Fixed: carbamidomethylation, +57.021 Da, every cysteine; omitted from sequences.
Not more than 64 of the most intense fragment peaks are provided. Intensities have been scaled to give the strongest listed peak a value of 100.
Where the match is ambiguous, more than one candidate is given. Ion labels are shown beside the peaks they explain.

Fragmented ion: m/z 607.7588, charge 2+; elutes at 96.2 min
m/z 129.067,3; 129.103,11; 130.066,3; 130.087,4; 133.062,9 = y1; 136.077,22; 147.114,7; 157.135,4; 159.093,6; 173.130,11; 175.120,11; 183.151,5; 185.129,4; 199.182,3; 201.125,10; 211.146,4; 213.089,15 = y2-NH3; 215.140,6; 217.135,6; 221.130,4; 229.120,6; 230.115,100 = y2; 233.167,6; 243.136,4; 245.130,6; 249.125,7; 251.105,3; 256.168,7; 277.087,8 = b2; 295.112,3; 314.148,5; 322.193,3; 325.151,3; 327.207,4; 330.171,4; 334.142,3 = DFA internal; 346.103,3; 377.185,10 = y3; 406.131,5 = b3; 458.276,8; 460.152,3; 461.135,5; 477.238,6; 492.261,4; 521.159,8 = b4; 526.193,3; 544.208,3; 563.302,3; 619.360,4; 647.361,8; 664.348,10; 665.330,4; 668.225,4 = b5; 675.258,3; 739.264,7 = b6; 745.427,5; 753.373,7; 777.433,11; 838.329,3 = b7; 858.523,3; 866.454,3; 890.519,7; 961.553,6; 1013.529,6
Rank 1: M(ox)EEDFAVFPN
P(correct): 0.99
Modified residues: oxidation on M1; Molecular formula: C54H75N11O19S; Intensity explained: 37%; Backbone bonds with an ion: 8 of 9; Source protein: Vitelline membrane protein P90 (vmp90, R4I4E8); Protein positions: 675-684; Species: Bombyx mori; Neutral mass: 1213.503 Da; Termini: one end was not made by the enzyme

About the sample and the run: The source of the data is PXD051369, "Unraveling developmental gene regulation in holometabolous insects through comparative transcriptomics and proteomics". The sample analysed here came from Bombyx mori. Experimental condition: material: whole animal; time: egg, freshly laid (white); stage: egg. Proteins were cut into peptides with trypsin. Acquisition: HCD on Orbitrap Exploris 480.